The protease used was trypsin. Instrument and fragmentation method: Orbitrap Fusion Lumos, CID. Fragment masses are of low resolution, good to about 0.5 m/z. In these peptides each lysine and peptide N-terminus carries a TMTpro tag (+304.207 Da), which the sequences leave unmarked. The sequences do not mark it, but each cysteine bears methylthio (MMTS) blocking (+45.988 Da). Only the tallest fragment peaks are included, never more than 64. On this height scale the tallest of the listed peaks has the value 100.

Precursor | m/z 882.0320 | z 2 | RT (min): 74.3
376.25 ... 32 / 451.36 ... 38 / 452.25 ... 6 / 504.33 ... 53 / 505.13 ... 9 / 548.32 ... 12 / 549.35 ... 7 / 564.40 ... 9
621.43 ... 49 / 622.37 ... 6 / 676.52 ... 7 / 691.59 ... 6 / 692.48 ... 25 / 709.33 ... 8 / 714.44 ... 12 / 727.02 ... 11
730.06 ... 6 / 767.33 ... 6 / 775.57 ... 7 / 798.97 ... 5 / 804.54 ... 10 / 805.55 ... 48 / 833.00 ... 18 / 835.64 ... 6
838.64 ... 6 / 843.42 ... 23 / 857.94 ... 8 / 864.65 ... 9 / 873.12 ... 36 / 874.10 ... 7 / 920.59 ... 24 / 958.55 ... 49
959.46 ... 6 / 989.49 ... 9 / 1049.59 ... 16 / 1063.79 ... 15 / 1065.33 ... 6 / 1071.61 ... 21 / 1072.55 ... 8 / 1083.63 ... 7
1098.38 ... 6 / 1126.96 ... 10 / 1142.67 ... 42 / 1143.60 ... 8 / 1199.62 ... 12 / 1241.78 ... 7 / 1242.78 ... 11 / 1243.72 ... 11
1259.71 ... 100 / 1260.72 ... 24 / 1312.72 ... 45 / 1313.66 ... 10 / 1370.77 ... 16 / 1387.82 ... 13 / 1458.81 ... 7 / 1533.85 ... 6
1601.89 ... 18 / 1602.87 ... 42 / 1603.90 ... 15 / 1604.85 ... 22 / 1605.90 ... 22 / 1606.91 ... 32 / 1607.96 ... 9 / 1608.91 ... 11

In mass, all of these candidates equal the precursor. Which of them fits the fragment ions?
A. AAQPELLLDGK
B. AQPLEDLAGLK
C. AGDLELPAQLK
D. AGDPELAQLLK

B, peptide AQPLEDLAGLK. b and y ions matched: 4 for A, 18 for B, 9 for C and 10 for D.

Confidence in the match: high, 99%
Interpreted peaks:
451.36: y1 +K
564.40: y2 +L
621.43: y3 +G
692.48: y4 +A
805.55: y5 +L
920.59: y6 +D
1049.59: y7 +E
1259.71: y9 +PL
1387.82: y10 +Q
376.25: b1 +A
504.33: b2 +Q
714.44: b4 +PL
843.42: b5 +E
958.55: b6 +D
1071.61: b7 +L
1142.67: b8 +A
1199.62: b9 +G
1312.72: b10 +L
1241.78: y9-H2O
1242.78: y9-NH3
1370.77: y10-NH3
873.12: p-H2O++
452.25: y1 isotope
622.37: y3 isotope
959.46: b6 isotope
1072.55: b7 isotope
1143.60: b8 isotope
1260.72: y9 isotope
1313.66: b10 isotope